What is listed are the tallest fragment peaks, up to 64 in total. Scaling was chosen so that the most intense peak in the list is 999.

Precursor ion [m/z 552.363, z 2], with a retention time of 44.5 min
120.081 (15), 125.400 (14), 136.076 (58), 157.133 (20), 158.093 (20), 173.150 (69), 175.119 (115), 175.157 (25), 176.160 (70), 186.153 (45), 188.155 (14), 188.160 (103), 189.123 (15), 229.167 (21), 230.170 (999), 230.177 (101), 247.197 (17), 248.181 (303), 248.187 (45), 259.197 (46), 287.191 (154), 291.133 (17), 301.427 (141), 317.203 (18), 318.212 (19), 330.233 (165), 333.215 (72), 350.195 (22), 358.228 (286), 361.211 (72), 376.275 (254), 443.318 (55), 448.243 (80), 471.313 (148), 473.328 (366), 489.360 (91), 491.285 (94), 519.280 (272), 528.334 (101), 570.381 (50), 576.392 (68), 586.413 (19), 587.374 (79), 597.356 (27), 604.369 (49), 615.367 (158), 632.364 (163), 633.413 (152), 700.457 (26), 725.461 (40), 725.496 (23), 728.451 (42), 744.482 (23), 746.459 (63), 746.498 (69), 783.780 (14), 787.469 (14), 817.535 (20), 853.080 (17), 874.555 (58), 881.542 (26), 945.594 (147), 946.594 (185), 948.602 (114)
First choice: [TMT6plex]-GALGSLK[TMT6plex]
Certainty: 99%
Chemical formula: C44[13C]8H92N10[15N]2O13
Calculated monoisotopic mass: 1102.7116 Da
Share of listed intensity explained: 47%
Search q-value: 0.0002
Ion assignments:
ion	m/z
y1	376.275
y2	489.360
y3	576.392
y4	633.413
y5	746.498
y6	817.535
b1	287.191
b2	358.228
b3	471.313
b4	528.334
b5	615.367
b6	728.451
b5-H2O	597.356
a1	259.197
a2	330.233
a3	443.318
a5	587.374
a6	700.457
intact tag	230.170

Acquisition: Derived from Mus musculus. Experimental condition: run type: fraction series; material: hippocampus; time: 12 months of age; extract: RIPA-insoluble fraction (8 M urea, 2% SDS); tmt mix: wild type and N40K transgenic; fraction: 25. Digest: trypsin. Spectra were recorded on Q Exactive HF using HCD fragmentation.